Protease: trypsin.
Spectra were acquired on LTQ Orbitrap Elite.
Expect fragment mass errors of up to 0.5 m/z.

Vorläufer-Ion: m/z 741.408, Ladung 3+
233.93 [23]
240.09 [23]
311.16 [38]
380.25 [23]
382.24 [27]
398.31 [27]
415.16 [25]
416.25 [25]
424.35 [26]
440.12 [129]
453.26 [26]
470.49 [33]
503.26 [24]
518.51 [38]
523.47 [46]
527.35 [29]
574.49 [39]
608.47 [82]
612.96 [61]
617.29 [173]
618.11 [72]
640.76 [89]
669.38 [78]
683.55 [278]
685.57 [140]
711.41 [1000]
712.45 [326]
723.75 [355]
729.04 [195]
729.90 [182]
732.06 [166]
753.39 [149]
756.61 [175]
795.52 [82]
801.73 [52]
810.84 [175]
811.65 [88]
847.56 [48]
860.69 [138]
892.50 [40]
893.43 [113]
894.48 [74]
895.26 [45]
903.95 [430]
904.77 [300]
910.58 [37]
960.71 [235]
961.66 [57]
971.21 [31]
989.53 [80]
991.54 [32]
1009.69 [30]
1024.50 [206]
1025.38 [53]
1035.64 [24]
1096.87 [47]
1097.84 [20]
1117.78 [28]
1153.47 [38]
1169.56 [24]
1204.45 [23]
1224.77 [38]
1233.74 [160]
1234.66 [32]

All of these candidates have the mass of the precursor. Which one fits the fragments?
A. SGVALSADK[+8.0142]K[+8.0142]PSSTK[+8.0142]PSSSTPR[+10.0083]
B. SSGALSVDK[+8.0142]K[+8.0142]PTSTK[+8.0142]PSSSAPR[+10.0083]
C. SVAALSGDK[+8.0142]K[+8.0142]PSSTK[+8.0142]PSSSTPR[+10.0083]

Candidate B, SSGALSVDK[+8.0142]K[+8.0142]PTSTK[+8.0142]PSSSAPR[+10.0083].

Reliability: high
Fragment matches: 398.31 b5-H2O; 416.25 b5; 424.35 y8 2+; 440.12 y4; 503.26 b6; 527.35 y5; 608.47 y12-H2O 2+; 617.29 y12 2+; 640.76 y18 3+; 683.55 y20 3+; 685.57 y13 2+; 711.41 y7; 712.45 y7 isotope; 753.39 y14 2+; 756.61 b15 2+; 810.84 y15 2+; 847.56 y8; 860.69 y16 2+; 903.95 y17 2+; 960.71 y18 2+; 971.21 b20 2+; 989.53 b10; 1024.50 y20 2+; 1035.64 y10; 1233.74 y12; 1234.66 y12 isotope